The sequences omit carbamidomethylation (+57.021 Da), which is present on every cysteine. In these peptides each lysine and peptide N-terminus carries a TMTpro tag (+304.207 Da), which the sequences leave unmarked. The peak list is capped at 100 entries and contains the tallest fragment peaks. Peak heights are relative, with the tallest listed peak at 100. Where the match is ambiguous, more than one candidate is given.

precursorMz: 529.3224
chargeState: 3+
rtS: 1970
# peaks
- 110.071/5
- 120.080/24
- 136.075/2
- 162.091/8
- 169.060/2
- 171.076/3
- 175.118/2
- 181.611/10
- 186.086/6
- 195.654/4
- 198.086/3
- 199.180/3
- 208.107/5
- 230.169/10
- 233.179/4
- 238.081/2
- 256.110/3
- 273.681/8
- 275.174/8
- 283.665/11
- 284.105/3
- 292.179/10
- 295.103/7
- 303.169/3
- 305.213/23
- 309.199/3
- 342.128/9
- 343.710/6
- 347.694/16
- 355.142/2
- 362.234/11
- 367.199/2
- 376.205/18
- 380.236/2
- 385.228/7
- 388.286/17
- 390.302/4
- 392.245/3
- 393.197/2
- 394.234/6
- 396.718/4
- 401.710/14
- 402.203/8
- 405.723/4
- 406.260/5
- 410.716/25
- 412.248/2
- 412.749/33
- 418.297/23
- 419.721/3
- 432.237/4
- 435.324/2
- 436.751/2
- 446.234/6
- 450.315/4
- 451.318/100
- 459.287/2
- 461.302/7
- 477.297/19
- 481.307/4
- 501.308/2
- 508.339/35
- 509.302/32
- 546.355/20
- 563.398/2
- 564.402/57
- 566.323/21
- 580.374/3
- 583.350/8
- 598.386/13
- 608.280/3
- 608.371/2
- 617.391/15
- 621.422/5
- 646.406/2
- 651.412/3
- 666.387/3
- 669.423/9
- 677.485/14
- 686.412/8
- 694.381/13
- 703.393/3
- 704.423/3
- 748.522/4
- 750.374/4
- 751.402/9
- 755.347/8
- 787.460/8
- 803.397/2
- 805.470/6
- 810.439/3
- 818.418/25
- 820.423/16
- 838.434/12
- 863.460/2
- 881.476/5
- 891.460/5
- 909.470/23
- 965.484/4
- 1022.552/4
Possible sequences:
* GFGQGSALLK (0.99)
Formula: C60[13C]14H122N14[15N]4O19
Calculated monoisotopic mass: 1584.9485 Da
Mass error: -2.0 ppm
Share of listed intensity explained: 40%
Cleavages seen: 9 of 9
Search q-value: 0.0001
From protein: Zinc finger protein 358 (ZNF358, Q9NW07)
Species: Homo sapiens
What each peak is: 120.080 (Imm-F), 305.213 (whole tag), 362.234 (b1), 451.318 (y1), 481.307 (a2), 509.302 (b2), 564.402 (y2), 566.323 (b3), 666.387 (a4), 677.485 (y3), 694.381 (b4), 748.522 (y4), 751.402 (b5), 810.439 (a6), 820.423 (b6-H2O), 838.434 (b6), 881.476 (a7), 891.460 (b7-H2O), 909.470 (b7), 1022.552 (b8)
Probably mixed in: TAPEDFLGK, charge 3, m/z 529.31; its peaks: 477.297 (b2), 508.339 (y2), 621.422 (y3), 703.393 (b4), 818.418 (b5), 965.484 (b6)

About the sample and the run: Species sampled: Homo sapiens. Digest: trypsin. The instrument was Orbitrap Eclipse, and the fragmentation method was HCD.